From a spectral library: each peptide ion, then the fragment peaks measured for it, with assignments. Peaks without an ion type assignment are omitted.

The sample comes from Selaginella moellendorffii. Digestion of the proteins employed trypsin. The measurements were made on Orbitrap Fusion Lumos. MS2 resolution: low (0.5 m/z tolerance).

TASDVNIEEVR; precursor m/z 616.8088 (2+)
243.18 | 68 b3-17
403.35 | 121 y3
456.35 | 105 b5-18
474.37 | 118 b5
522.10 | 107 y9-18^2+
531.05 | 245 y9^2+
532.41 | 335 y4
533.42 | 57 y4 M+1
608.11 | 999 prec-18^2+
645.56 | 125 y5
684.48 | 59 b7-17
701.46 | 119 b7
759.58 | 557 y6
760.60 | 232 y6 M+1
858.67 | 169 y7
973.76 | 133 y8
974.76 | 68 y8 M+1
1058.76 | 77 b10
1060.72 | 561 y9
1061.78 | 267 y9 M+1
P(correct): 99%

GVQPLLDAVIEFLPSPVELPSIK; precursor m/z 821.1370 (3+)
441.96 | 98 y8^2+
444.49 | 63 y4
534.10 | 348 y10^2+
608.56 | 101 b6
642.21 | 307 b12^2+
698.76 | 352 b13^2+
728.78 | 62 y13^2+
785.68 | 74 y7
882.72 | 138 y8
893.74 | 73 b9
969.77 | 72 y9
1006.94 | 71 b10
1066.86 | 999 y10
1067.82 | 585 y10 M+1
1080.54 | 71 y20-18^2+
1089.58 | 250 y20^2+
1135.92 | 188 b11
1136.87 | 77 b11 M+1
1282.95 | 226 b12
1283.96 | 159 b12 M+1
1395.98 | 151 b13
1397.06 | 149 b13 M+1
P(correct): 99%